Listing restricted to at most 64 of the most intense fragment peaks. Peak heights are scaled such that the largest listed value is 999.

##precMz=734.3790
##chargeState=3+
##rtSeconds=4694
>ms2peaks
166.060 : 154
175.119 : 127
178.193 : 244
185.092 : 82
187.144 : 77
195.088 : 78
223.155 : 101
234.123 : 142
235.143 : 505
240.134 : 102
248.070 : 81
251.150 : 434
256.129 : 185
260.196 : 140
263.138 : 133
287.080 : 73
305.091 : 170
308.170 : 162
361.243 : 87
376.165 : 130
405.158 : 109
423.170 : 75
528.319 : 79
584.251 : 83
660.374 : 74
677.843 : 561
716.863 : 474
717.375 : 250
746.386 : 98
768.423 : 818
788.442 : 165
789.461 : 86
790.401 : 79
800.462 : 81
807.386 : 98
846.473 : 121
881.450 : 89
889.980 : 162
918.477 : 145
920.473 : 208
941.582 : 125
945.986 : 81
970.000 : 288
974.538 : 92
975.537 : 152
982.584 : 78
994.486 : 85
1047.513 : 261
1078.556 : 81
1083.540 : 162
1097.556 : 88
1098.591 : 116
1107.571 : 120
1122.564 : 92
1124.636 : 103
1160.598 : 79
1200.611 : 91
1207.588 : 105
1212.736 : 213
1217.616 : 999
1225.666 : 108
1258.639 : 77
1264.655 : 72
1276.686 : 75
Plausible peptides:
  YVC(cam)SGVPGRPPGLEEELTLK, 90%
Mods: carbamidomethylation on C3
Calculated mass: 2200.1198 Da
Explained intensity: 27%
Cleavages seen: 8 of 19
Residues the ladder does not order: Y1-V2, G5-V6, P7-R9, P10-G12, L13-L17, L19-K20
Matched peaks: y14²⁺ 768.423, a2 235.143, y18²⁺ 970.000, C(cam)SG internal 305.091, y17²⁺ 889.980, y2 260.196, b2 263.138, y16²⁺ 846.473, b3-H2O 405.158, y11 1225.666, y8 974.538, y3 361.243, b3 423.170, C(cam)SG-H2O internal 287.080

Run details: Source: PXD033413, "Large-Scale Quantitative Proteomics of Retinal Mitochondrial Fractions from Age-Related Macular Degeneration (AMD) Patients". Sampled organism(s): Homo sapiens. The digesting enzyme was trypsin. Which instrument? Orbitrap Fusion Lumos.